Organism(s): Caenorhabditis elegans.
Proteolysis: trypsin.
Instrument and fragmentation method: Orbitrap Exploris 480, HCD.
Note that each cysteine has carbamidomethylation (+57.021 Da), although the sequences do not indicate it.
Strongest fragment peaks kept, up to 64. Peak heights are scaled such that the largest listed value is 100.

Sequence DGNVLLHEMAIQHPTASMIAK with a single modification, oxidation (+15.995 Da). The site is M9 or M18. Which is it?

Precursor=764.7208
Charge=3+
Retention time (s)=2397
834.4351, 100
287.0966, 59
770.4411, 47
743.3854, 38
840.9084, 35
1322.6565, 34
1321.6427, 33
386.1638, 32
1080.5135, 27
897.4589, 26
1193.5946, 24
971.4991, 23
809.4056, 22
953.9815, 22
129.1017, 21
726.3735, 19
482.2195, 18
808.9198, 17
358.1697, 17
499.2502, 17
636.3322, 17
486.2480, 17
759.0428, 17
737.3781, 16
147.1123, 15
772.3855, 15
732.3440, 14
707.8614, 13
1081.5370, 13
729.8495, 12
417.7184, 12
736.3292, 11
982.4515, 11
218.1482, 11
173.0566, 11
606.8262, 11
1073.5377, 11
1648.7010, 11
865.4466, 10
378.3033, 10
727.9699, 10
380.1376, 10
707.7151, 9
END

The site that agrees with y8+ at 834.4351, b10+ at 1080.5135 and b12+ at 1321.6427 is M18 and not M9. M18 carries the modification: DGNVLLHEMAIQHPTASM(ox)IAK.

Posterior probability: 0.99
Fragment ions: 147.1123: y1+ +K | 218.1482: y2+ +A | 636.3322: y6+ | 737.3781: y7+ +T | 834.4351: y8+ +P | 417.7184: y8++ | 971.4991: y9+ +H | 486.2480: y9++ | 606.8262: y11++ +IQ | 707.8614: y13++ +MA | 772.3855: y14++ +E | 840.9084: y15++ +H | 897.4589: y16++ +L | 953.9815: y17++ +L | 726.3735: y20+++ +GNV | 173.0566: b2+ +DG | 287.0966: b3+ +N | 386.1638: b4+ +V | 499.2502: b5+ +L | 1080.5135: b10+ | 1193.5946: b11+ +I | 1321.6427: b12+ +Q | 729.8495: b13++ +H | 1073.5377: b20++ | 129.1017: y1-H2O+ | 770.4411: y8-CH4SO+ | 1081.5370: y10-H2O+ | 865.4466: y16-CH4SO++ | 482.2195: b5-NH3+ | 358.1697: a4+ | 743.3854: prec-CH4SO+++ | 759.0428: prec-NH3+++ | 1322.6565: b12+ isotope